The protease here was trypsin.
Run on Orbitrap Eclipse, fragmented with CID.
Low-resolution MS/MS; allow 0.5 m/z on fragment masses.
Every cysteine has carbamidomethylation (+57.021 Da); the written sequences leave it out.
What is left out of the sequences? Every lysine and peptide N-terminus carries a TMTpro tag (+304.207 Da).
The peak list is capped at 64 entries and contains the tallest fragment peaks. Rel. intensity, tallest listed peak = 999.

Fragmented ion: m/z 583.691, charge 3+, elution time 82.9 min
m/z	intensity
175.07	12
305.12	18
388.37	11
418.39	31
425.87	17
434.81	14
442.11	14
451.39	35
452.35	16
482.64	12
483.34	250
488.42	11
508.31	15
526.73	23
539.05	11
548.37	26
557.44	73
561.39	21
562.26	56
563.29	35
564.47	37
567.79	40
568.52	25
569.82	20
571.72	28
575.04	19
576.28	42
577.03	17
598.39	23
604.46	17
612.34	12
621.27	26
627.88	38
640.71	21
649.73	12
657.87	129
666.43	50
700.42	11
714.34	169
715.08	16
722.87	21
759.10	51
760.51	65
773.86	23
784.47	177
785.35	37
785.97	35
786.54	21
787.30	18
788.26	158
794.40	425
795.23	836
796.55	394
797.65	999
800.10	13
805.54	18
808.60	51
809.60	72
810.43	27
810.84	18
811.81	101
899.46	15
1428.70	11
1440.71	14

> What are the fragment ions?
598.39 y4, 784.47 y6, 899.46 y7, 666.43 y8^2, 418.39 b1, 483.34 b3^2, 526.73 b4^2, 576.28 b5^2, 714.34 b7^2, 788.26 b8^2, 785.35 y6 isotope

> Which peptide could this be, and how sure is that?
LKDSVYIFR (0.99)